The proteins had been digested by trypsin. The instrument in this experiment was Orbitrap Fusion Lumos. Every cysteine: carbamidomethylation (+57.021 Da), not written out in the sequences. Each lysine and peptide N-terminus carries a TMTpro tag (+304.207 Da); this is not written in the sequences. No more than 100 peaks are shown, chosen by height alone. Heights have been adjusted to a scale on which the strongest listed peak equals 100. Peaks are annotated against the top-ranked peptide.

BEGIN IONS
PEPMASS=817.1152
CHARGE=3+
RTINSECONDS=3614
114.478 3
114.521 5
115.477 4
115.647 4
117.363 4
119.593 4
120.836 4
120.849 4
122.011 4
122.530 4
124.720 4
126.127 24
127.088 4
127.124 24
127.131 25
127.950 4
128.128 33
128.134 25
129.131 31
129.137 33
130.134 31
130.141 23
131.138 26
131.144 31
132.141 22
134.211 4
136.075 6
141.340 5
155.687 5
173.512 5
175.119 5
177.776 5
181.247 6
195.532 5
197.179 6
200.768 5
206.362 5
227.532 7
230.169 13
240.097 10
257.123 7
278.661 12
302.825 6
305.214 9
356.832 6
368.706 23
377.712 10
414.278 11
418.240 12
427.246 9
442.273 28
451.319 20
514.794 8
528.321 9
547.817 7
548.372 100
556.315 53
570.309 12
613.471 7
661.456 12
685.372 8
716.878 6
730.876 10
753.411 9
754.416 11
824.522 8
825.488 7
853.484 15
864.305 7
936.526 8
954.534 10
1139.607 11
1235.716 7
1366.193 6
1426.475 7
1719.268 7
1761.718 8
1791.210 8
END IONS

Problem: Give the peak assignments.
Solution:
548.37 → y2
556.32 → b2
129.14 → tag reporter
128.13 → tag reporter
131.14 → tag reporter
130.13 → tag reporter
129.13 → tag reporter
442.27 → b1
131.14 → tag reporter
128.13 → tag reporter
127.13 → tag reporter
126.13 → tag reporter
127.12 → tag reporter
368.71 → b4-H2O++
130.14 → tag reporter
132.14 → tag reporter
451.32 → y1
853.48 → b5
570.31 → b8++
278.66 → b2++
418.24 → b5-H2O++
661.46 → y3
414.28 → a1
1139.61 → b8
754.42 → b4
377.71 → b4++
954.53 → b6
528.32 → a2
305.21 → cleaved tag
427.25 → b5++
824.52 → y4
936.53 → b6-H2O
257.12 → internal QQ
825.49 → a5
136.08 → imm(Y)

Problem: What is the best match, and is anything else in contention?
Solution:
* HNPTVTGQQEQTYLPK (almost certain)

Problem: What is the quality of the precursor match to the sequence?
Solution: The m/z should be 817.1159 in theory, so the error is -0.8 ppm.